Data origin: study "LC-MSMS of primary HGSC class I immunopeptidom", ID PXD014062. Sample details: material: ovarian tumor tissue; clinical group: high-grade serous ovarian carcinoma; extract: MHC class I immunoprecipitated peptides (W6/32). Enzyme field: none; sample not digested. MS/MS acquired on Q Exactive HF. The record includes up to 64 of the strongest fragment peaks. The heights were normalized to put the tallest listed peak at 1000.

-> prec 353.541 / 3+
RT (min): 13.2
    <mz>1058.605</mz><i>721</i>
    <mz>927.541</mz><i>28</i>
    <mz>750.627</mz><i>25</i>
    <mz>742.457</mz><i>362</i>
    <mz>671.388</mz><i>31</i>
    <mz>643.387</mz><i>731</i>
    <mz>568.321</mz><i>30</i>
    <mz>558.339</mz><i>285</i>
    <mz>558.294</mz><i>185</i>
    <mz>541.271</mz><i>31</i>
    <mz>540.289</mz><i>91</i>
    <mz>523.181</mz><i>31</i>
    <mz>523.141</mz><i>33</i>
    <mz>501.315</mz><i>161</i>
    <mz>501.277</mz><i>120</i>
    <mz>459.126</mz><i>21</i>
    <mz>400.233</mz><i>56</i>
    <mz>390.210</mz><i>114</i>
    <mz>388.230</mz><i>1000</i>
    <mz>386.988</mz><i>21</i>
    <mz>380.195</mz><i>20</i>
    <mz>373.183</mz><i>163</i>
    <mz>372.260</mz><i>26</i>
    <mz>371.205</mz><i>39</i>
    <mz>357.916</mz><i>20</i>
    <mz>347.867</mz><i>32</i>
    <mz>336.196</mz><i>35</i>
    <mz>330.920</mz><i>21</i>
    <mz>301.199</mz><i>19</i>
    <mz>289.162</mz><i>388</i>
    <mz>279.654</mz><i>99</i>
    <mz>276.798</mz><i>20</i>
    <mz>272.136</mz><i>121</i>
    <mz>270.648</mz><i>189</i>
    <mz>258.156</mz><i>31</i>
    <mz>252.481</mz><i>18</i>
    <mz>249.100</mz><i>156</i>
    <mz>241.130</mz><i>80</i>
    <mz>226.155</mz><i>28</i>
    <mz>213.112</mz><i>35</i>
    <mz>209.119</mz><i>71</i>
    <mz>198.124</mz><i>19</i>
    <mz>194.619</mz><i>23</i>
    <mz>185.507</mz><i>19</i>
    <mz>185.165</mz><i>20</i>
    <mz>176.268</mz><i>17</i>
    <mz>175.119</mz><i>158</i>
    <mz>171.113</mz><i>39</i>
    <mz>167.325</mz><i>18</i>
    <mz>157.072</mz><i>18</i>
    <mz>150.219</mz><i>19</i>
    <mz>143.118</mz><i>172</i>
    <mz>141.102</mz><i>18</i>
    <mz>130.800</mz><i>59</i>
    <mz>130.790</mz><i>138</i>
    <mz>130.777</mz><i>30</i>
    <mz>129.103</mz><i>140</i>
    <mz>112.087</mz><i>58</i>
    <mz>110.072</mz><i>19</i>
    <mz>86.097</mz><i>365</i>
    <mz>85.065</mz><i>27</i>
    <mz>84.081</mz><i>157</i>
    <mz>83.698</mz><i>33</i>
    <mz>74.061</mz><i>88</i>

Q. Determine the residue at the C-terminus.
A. Arginine, i.e. R.

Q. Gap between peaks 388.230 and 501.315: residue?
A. The gap equals 113.085 and corresponds to leucine or isoleucine (L/I), which has a residue mass of 113.084.

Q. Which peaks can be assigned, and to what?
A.
74.061  a1
84.081  imm. K-NH3
86.097  imm. L/I
112.087  imm. R-NH3
143.118  internal-GL-CO
171.113  internal-GL
175.119  y1
194.619  y3++
241.130  b2-NH3
258.156  b2
270.648  b5-H2O++
272.136  y2-NH3
279.654  b5++
289.162  y2
336.196  b6++
347.867  p-NH3+++
371.205  y3-NH3
373.183  b3
388.230  y3
400.233  internal-RDK
501.277  b4
501.315  y4
540.289  b5-H2O
541.271  b5-NH3
558.294  b5
558.339  y5
643.387  a6
671.388  b6
1058.605  p

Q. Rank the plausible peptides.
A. TRDKGLVNR, 99%